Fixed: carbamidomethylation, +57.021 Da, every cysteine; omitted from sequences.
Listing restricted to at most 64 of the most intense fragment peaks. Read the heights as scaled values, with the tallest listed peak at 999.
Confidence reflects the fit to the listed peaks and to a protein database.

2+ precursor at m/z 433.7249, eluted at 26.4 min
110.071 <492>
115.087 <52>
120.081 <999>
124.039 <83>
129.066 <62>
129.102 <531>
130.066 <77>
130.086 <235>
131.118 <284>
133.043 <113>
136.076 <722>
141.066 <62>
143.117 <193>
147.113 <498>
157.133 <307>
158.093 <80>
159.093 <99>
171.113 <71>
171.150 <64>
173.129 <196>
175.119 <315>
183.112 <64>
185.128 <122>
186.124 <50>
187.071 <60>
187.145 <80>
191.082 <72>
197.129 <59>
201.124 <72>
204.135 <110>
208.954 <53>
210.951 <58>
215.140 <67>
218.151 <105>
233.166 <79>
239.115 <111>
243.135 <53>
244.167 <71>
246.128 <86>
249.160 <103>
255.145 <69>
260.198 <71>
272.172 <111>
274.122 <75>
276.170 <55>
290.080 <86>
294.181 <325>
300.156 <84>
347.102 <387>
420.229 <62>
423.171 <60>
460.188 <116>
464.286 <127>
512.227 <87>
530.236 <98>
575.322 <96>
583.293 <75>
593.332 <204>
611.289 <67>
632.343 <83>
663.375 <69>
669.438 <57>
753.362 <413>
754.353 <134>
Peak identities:
147.113  y1 +K
294.181  y2 +F
464.286  y4 +GI
593.332  y5 +E
753.362  y6 +C
274.122  b2 +LC
460.188  b4 +EG
129.102  y1-H2O
130.086  y1-NH3
276.170  y2-H2O
575.322  y5-H2O
246.128  a2
300.156  internal-EGI
347.102  internal-CEG
120.081  Imm-F
133.043  Imm-C(cam)
Proposed peptide: LCEGIFK (99%)
Elemental formula: C39H63N9O11S; Error: -1.8 ppm; Protein: Chaperone Ric-8B (RIC8B, Q9NVN3); Position in protein: 46-52

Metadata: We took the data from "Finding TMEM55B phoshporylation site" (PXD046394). The sample comes from Homo sapiens. Experimental condition: strain: U2OS; material: cells; genotype: TMEM55B wild type-GFP expression (adenovirus); extract: GFP pull-down, gel band, chymotrypsin digest. The fragmentation method was HCD, and the measurements were made on Orbitrap Fusion Lumos.